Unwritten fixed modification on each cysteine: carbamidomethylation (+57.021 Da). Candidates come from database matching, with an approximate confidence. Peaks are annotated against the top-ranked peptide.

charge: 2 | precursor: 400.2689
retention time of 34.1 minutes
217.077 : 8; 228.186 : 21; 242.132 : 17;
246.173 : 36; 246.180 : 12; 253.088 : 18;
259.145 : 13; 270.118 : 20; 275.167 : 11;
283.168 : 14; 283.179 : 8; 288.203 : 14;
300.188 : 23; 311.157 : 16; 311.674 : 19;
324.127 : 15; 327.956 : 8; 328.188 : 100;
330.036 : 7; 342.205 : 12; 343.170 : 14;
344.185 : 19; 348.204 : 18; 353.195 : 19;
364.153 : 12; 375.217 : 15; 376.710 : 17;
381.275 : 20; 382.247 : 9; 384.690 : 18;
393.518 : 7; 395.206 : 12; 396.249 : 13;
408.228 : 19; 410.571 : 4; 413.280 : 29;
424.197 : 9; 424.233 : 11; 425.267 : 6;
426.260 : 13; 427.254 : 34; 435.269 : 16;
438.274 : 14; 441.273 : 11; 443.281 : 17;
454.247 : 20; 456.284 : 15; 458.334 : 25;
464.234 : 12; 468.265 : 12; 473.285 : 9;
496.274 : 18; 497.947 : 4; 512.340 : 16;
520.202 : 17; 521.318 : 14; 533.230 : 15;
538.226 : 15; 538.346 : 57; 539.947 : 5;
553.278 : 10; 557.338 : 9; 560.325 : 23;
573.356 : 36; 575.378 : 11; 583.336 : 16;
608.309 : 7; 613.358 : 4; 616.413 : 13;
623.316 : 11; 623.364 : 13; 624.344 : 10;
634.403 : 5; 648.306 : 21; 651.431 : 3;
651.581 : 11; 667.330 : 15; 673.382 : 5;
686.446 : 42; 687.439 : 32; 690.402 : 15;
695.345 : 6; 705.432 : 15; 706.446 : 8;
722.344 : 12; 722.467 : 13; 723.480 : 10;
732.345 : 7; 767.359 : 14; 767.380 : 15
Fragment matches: 246.18 is y2+, 458.33 is y4+, 573.36 is y5+, 686.45 is y6+, 342.21 is b3+, 441.27 is b4+, 413.28 is a4+
Leading candidate: ILDVLVK
Reliability: 90%
Share of listed intensity explained: 12%
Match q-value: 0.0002
Source protein: Chitooligosaccharide deacetylase (BruAb1_0523, Q57EM1)
Protein positions: 68-74
Observed mass: 798.523 Da

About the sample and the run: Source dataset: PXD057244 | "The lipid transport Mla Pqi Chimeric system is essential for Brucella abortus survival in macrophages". Sample origin: Brucella abortus. Conditions of this sample: material: cell lysate; extract: Strep-tag affinity pull-down of MpcA (MagStrep XT beads). Proteins were cut into peptides with trypsin. Tandem mass spectra were obtained on timsTOF Pro.